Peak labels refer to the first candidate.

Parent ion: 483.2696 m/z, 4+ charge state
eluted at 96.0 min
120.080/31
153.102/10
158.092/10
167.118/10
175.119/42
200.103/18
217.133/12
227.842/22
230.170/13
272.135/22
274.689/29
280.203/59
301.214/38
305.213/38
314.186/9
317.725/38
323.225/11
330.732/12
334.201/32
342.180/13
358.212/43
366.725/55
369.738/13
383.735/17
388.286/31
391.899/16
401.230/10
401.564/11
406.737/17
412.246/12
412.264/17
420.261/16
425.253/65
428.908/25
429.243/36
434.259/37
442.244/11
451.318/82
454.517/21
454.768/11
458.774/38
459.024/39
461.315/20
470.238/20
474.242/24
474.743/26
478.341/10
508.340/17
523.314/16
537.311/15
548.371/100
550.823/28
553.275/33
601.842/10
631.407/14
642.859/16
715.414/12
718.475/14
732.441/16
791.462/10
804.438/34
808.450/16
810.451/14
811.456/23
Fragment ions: immonium F 120.080, y2++ 274.689, whole tag 305.213, internal PPF 342.180, b3-NH3++ 358.212, b3++ 366.725, b7+++ 401.230, b7+++ M+1 401.564, b4-NH3++ 406.737, y1+ 451.318, b5-H2O++ 454.768, parent-H3PO4++++ 458.774, parent-H3PO4++++ M+1 459.024, b1+ 461.315, internal PPFQ 470.238, b6++ 537.311, y2+ 548.371, y7-H3PO4++ 550.823, y3-H3PO4+ 631.407, b8-H3PO4++ 642.859, b3-NH3+ 715.414, b3+ 732.441
Proposed peptide: (tmtpro)-RRDPPFQT(ph)PK(tmtpro) (99%)
Modified residues: a TMTpro tag on the N-terminus, phosphorylation on T8 and a TMTpro tag on K10
Molecular formula: C71[13C]14H139N20[15N]4O24P
Monoisotopic mass: 1929.0483 Da
Precursor error: +0.5 ppm
Bonds covered: 6 of 9
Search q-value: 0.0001
Source protein: Proline-rich protein 12 (PRR12, Q9ULL5)
Organism: Homo sapiens
Stretches of unproven order: R2-D3, P4-F6

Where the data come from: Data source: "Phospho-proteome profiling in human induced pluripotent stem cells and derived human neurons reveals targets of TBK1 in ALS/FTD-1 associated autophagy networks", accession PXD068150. Sample organism: Homo sapiens. Experimental condition: method: TMTpro 18-plex, Orbitrap HCD MS2. The peptides result from digestion with trypsin. Precursor fragmentation: HCD.